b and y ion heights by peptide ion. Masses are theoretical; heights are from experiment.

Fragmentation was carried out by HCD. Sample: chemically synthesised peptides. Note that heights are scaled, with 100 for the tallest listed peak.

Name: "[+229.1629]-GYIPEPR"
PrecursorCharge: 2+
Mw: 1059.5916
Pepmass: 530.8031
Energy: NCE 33
msms:
- [272.172, 100, "y2"]
- [789.434, 14, "b5"]
- [175.119, 10, "y1"]
- [563.339, 8, "b3"]
- [450.255, 5, "b2"]
- [287.192, 2, "b1"]
- [498.267, 1, "y4"]

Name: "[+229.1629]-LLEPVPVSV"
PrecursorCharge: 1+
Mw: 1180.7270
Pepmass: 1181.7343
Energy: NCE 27
msms:
- [585.381, 100, "b3"]
- [781.502, 94, "b5"]
- [401.239, 35, "y4"]
- [456.338, 24, "b2"]
- [343.254, 17, "b1"]
- [597.361, 16, "y6"]
- [682.434, 13, "b4"]
- [977.623, 8, "b7"]
- [726.403, 2, "y7"]
- [1064.655, 2, "b8"]
- [205.118, 1, "y2"]
- [839.487, 1, "y8"]
- [878.555, 1, "b6"]

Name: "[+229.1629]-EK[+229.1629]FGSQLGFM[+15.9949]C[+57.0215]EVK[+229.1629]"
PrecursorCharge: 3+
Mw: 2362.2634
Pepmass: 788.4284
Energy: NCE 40
msms:
- [568.329, 100, "b6²⁺"]
- [376.276, 91, "y1"]
- [653.382, 72, "b8²⁺"]
- [475.344, 58, "y2"]
- [764.417, 47, "y4"]
- [504.300, 36, "b5²⁺"]
- [624.871, 34, "b7²⁺"]
- [604.387, 32, "y3"]
- [1135.651, 24, "b6"]
- [726.916, 18, "b9²⁺"]
- [460.784, 15, "b4²⁺"]
- [359.213, 14, "b1"]
- [1007.593, 14, "b5"]
- [358.739, 12, "b2²⁺"]
- [716.471, 11, "b2"]
- [1305.757, 11, "b8"]
- [432.273, 8, "b3²⁺"]
- [920.561, 8, "b4"]
- [1248.735, 8, "b7"]
- [863.539, 7, "b3"]
- [911.453, 3, "y5"]
- [1115.543, 3, "y7"]
- [1452.825, 3, "b9"]
- [382.712, 1, "y4²⁺"]
- [800.434, 1, "b10²⁺"]

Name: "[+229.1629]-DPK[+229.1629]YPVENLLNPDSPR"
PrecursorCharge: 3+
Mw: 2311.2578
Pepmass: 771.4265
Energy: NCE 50
msms:
- [345.197, 100, "b1"]
- [359.204, 67, "y3"]
- [175.119, 54, "y1"]
- [481.789, 24, "b4²⁺"]
- [272.172, 21, "y2"]
- [400.258, 20, "b3²⁺"]
- [571.283, 12, "y5"]
- [644.371, 12, "b7²⁺"]
- [579.850, 11, "b6²⁺"]
- [701.393, 11, "b8²⁺"]
- [530.316, 8, "b5²⁺"]
- [442.250, 5, "b2"]
- [685.326, 5, "y6"]
- [798.410, 5, "y7"]
- [1025.537, 4, "y9"]
- [343.167, 3, "y6²⁺"]
- [474.231, 3, "y4"]
- [962.571, 3, "b4"]
- [1350.701, 3, "y12"]
- [911.495, 2, "y8"]
- [1154.580, 2, "y10"]

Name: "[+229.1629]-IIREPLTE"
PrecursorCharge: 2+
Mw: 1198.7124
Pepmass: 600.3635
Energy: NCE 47
msms:
- [343.254, 100, "b1"]
- [456.338, 55, "b2"]
- [249.108, 36, "y2"]
- [148.060, 28, "y1"]
- [371.245, 16, "b4²⁺"]
- [419.771, 12, "b5²⁺"]
- [459.245, 9, "y4"]
- [857.473, 7, "y7"]
- [476.313, 4, "b6²⁺"]
- [744.389, 4, "y6"]

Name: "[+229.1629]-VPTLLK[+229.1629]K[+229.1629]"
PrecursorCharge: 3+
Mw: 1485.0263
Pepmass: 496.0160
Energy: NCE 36
msms:
- [579.405, 100, "y6²⁺"]
- [329.239, 35, "b1"]
- [376.276, 6, "y1"]
- [530.878, 4, "y5²⁺"]
- [423.812, 3, "y3²⁺"]
- [480.355, 3, "y4²⁺"]
- [555.886, 2, "b6²⁺"]
- [640.423, 2, "b4"]
- [733.534, 2, "y2"]
- [846.618, 2, "y3"]
- [1157.802, 2, "y6"]
- [367.270, 1, "y2²⁺"]
- [527.339, 1, "b3"]
- [959.702, 1, "y4"]

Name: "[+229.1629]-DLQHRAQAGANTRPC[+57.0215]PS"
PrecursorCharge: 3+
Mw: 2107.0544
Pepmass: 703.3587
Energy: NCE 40
msms:
- [345.197, 100, "b1"]
- [882.440, 93, "y16²⁺"]
- [586.340, 91, "b3"]
- [203.103, 84, "y2"]
- [696.371, 74, "b11²⁺"]
- [1229.569, 53, "y12"]
- [959.436, 48, "y9"]
- [1030.474, 47, "y10"]
- [458.281, 31, "b2"]
- [460.186, 31, "y4"]
- [440.254, 28, "b5²⁺"]
- [639.349, 28, "b10²⁺"]
- [746.895, 28, "b12²⁺"]
- [1158.532, 27, "y11"]
- [723.399, 26, "b4"]
- [539.801, 24, "b7²⁺"]
- [603.831, 24, "b9²⁺"]
- [475.772, 20, "b6²⁺"]
- [362.203, 17, "b4²⁺"]
- [825.898, 16, "y15²⁺"]
- [363.133, 15, "y3"]
- [717.335, 14, "y6"]
- [902.415, 14, "y8"]
- [616.287, 13, "y5"]
- [693.339, 12, "y13²⁺"]
- [761.868, 11, "y14²⁺"]
- [831.378, 10, "y7"]
- [879.500, 8, "b5"]

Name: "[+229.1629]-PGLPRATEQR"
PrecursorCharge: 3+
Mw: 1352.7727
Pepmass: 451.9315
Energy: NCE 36
msms:
- [303.178, 100, "y2"]
- [175.119, 93, "y1"]
- [384.244, 72, "b2"]
- [526.309, 68, "b8²⁺"]
- [604.305, 42, "y5"]
- [590.338, 40, "b9²⁺"]
- [375.745, 20, "b5²⁺"]
- [533.268, 19, "y4"]
- [461.787, 12, "b7²⁺"]
- [514.286, 10, "y9²⁺"]
- [429.233, 9, "y7²⁺"]
- [432.220, 7, "y3"]
- [411.263, 3, "b6²⁺"]
- [485.775, 3, "y8²⁺"]
- [857.459, 2, "y7"]

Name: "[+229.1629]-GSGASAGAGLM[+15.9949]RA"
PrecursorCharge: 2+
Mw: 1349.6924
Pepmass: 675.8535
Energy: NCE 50
msms:
- [717.373, 100, "b7"]
- [845.431, 86, "b9"]
- [589.314, 77, "b5"]
- [502.282, 62, "b4"]
- [788.410, 47, "b8"]
- [660.351, 43, "b6"]
- [431.245, 35, "b3"]
- [287.192, 33, "b1"]
- [246.156, 31, "y2"]
- [374.224, 27, "b2"]
- [958.516, 6, "b10"]

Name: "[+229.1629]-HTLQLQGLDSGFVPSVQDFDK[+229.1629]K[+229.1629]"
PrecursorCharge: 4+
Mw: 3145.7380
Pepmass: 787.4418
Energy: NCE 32
msms:
- [761.438, 100, "y9²⁺"]
- [504.295, 23, "b7²⁺"]
- [355.213, 17, "b4²⁺"]
- [810.972, 15, "y10²⁺"]
- [709.419, 14, "b4"]
- [1014.046, 12, "y14²⁺"]
- [475.785, 10, "b6²⁺"]
- [618.351, 10, "b9²⁺"]
- [822.503, 10, "b5"]
- [913.017, 10, "y12²⁺"]
- [956.533, 10, "y13²⁺"]
- [507.961, 9, "y9³⁺"]
- [690.378, 8, "b11²⁺"]
- [581.361, 7, "b3"]
- [884.506, 7, "y11²⁺"]
- [411.755, 6, "b5²⁺"]
- [498.318, 6, "y4²⁺"]
- [950.562, 6, "b6"]
- [367.270, 5, "y2²⁺"]
- [712.911, 5, "y8²⁺"]
- [733.534, 5, "y2"]
- [1099.099, 5, "y16²⁺"]
- [1521.868, 5, "y9"]
- [560.837, 4, "b8²⁺"]
- [619.861, 4, "y6²⁺"]
- [669.395, 4, "y7²⁺"]
- [763.912, 4, "b12²⁺"]
- [468.277, 3, "b2"]
- [661.867, 3, "b10²⁺"]
- [1007.584, 3, "b7"]
- [376.276, 2, "y1"]
- [540.984, 2, "y10³⁺"]
- [555.832, 2, "y5²⁺"]
- [995.629, 2, "y4"]
- [1070.588, 2, "y15²⁺"]
- [367.229, 1, "b1"]
- [813.446, 1, "b13²⁺"]
- [1110.656, 1, "y5"]
- [1120.668, 1, "b8"]
- [1235.695, 1, "b9"]
- [1238.714, 1, "y6"]
- [1379.748, 1, "b11"]